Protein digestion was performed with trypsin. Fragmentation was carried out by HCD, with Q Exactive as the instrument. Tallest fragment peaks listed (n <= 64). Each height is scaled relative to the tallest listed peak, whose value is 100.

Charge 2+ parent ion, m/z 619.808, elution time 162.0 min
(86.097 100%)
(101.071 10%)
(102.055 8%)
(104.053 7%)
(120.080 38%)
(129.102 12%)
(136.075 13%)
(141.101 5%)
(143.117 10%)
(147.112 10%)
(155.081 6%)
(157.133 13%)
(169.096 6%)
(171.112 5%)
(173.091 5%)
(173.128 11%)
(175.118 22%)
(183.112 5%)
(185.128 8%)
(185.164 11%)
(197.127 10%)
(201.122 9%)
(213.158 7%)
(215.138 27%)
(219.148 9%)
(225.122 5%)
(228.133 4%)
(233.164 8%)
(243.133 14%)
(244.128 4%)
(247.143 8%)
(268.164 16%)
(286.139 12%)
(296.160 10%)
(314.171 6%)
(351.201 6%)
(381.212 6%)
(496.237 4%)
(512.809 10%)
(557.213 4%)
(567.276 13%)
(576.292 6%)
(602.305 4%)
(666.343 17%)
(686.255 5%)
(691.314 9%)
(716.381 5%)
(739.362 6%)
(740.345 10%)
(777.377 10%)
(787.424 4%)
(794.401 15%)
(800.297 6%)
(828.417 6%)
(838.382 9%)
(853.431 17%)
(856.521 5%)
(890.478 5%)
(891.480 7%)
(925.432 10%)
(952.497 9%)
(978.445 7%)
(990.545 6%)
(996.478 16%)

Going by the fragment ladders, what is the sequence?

A neutral mass of 1237.601 Da follows from the precursor at m/z 619.808 with charge 2+.

The y series goes from the C-terminus, and its starting value is water plus a proton (19.018):
y1 147.112: +128.094 = K
y3 381.212: +234.100 = maybe A + Y, or F + S, or H + P; order not shown
y4 496.237: +115.025 = D
y5 567.276: +71.039 = A
y6 666.343: +99.067 = V
y7 794.401: +128.058 = Q
y8 925.432: +131.031 = M
y9 996.478: +71.046 = A
What is left from the last y ion to MH+: 242.13 = maybe E + L/I, or K + N; order not shown

From the N-terminus, the b series, with one proton (1.007) as its origin:
b2 243.133: +242.126 = maybe E + L/I, or K + N; order not shown
b3 314.171: +71.038 = A

Partial sequence: <gap 242.126>AMQVAD<gap 234.100>K.

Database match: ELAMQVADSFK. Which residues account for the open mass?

- EL: calculated 242.127, observed 242.126
- SF: calculated 234.100, observed 234.100
Whole peptide: calculated 1237.601 Da, measured 1237.601.

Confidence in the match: high
Interpreted peaks:
ion	m/z
immonium L/I	86.097
immonium Q	101.071
a1	102.055
immonium M	104.053
immonium F	120.080
y1-H2O	129.102
internal VA-CO	143.117
y1	147.112
internal LA-CO	157.133
internal VA	171.112
internal LA	185.128
a2	215.138
b2-H2O	225.122
internal QV	228.133
b2	243.133
internal VAD	286.139
b3-H2O	296.160
b3	314.171
y3	381.212
y4	496.237
y5	567.276
y6	666.343
y7-NH3	777.377
y7	794.401
y8	925.432
y9	996.478